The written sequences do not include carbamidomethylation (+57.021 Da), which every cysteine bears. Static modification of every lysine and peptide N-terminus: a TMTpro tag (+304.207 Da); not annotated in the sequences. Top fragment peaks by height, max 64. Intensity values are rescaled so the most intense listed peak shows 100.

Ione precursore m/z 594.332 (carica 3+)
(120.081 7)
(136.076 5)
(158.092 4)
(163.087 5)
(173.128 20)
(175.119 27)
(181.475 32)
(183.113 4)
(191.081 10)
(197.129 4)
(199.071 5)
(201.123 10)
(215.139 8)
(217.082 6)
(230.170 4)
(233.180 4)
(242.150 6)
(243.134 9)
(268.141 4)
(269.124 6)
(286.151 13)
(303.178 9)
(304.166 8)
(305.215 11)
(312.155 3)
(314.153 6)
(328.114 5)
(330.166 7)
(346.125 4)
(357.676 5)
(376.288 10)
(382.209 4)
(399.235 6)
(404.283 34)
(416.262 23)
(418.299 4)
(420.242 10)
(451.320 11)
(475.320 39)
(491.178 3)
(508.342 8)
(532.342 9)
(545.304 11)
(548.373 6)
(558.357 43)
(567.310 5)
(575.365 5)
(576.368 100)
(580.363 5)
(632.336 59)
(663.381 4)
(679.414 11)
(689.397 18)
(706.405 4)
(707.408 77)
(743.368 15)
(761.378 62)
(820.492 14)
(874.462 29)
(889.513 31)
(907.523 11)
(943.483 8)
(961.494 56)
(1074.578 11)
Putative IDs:
1. VATMLSLESELQR	99%
Theoretical neutral mass: 1779.9725 Da
Matched intensity: 83%
Cleavages seen: 12 of 12
Residues whose order the peaks leave open: none
Ions assigned:
y1-NH3+	158.092
int. LS-CO	173.128
y1+	175.119
int. LS-H2O	183.113
int. ES-H2O	199.071
int. LS	201.123
int. LE-CO	215.139
int. ES	217.082
int. LQ	242.150
int. LE	243.134
y2-NH3+	286.151
y2+	303.178
tag ion	305.215
int. SLE-H2O	312.155
int. ESE-H2O	328.114
int. SLE	330.166
int. ESE	346.125
a1+	376.288
y3-NH3+	399.235
b1+	404.283
y3+	416.262
b2+	475.320
y4+	545.304
a3+	548.373
b3-H2O+	558.357
b3+	576.368
y5+	632.336
a4+	679.414
b4-H2O+	689.397
b4+	707.408
y6-H2O+	743.368
y6+	761.378
b5+	820.492
y7+	874.462
b6-H2O+	889.513
b6+	907.523
y8-H2O+	943.483
y8+	961.494
y9+	1074.578

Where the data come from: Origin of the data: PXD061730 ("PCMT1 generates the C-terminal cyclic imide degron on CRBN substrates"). Species in the dataset: Homo sapiens and Mus musculus. Sample details: run type: fraction series; material: hippocampus; tmt channels: wild type and Crbn knockout mice (4 each); fraction: 14. The proteins underwent trypsin digestion. Instrument used: Orbitrap Eclipse. Fragmentation used: HCD.